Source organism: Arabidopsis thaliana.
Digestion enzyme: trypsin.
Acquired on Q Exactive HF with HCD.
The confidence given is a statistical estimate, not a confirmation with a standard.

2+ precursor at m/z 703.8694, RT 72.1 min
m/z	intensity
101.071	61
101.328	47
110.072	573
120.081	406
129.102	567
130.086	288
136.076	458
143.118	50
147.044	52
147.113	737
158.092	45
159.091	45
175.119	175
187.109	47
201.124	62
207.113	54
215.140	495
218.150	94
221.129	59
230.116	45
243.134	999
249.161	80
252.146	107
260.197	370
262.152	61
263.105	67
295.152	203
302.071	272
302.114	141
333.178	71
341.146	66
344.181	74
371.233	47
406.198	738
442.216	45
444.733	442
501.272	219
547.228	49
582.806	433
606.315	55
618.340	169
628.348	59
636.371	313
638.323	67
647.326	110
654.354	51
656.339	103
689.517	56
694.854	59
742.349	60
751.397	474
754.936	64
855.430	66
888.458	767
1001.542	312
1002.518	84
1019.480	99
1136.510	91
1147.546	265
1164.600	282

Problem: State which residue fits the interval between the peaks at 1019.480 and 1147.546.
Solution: Taking the difference yields 128.066, in agreement with glutamine (Q), residue mass 128.059.

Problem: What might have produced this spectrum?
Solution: LEYLHDTFQIK, 99%

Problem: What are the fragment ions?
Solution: 101.071 imm. Q | 110.072 imm. H | 120.081 imm. F | 129.102 y1-H2O | 130.086 y1-NH3 | 136.076 imm. Y | 147.113 y1 | 215.140 a2 | 243.134 b2 | 260.197 y2 | 371.233 y3-NH3 | 406.198 b3 | 444.733 y7²⁺ | 501.272 y8²⁺ | 582.806 y9²⁺ | 628.348 a5 | 636.371 y5 | 638.323 b5-H2O | 647.326 y10²⁺ | 656.339 b5 | 751.397 y6 | 888.458 y7 | 1001.542 y8 | 1019.480 b8 | 1147.546 b9 | 1164.600 y9

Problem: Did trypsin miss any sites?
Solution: No missed cleavages.

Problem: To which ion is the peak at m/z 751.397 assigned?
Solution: Peak m/z 751.397 -> y6: the last 6 residues (DTFQIK), charge 1+.

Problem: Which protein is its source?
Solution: General transcription and DNA repair factor IIH helicase subunit XPD (XPD, Q8W4M7), residues 637 to 647 (shared; other genes: 2).